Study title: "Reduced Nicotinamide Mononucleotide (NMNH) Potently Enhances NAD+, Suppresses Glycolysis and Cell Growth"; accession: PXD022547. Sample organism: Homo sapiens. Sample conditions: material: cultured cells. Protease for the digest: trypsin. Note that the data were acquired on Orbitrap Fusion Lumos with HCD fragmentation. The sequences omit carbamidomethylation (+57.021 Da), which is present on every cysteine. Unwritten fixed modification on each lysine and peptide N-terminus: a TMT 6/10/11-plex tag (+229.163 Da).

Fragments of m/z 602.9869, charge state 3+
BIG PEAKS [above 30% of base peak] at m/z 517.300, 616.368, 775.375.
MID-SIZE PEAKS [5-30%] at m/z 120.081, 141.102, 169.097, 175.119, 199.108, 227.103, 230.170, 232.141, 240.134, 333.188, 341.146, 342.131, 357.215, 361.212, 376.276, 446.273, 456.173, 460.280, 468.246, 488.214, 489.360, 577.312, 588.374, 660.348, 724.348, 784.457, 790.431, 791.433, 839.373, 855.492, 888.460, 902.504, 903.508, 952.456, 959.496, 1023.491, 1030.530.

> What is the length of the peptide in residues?
The peptide has 15 residues.

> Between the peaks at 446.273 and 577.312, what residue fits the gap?
With a residue mass of 131.040, methionine (M) matches the gap of 131.039.

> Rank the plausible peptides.
MVGVPAALDM(ox)MLTGR
Confidence in the match: 95%
Could also be: MVGVPAALDMM(ox)LTGR, 5%
The fragments leave the site open.

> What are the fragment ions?
internal-PA-CO = 141.10 | internal-PA = 169.10 | y1 = 175.12 | tag ion = 230.17 | y2 = 232.14 | internal-PAA = 240.13 | y3 = 333.19 | b1 = 361.21 | y4 = 446.27 | b2 = 460.28 | internal-PAALD = 468.25 | b3 = 517.30 | y5 = 577.31 | a4 = 588.37 | b4 = 616.37 | y6-CH4SO = 660.35 | y6 = 724.35 | y7-CH4SO = 775.38 | b6 = 784.46 | y7 = 839.37 | b7 = 855.49 | y8-CH4SO = 888.46 | y8 = 952.46 | y9-CH4SO = 959.50 | y9 = 1023.49 | y10-CH4SO = 1030.53

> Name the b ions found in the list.
b1, b2, b3, b4, b6 and b7.

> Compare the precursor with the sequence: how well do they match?
We calculate m/z 602.9874, so the error is -0.9 ppm.

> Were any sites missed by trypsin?
There are none.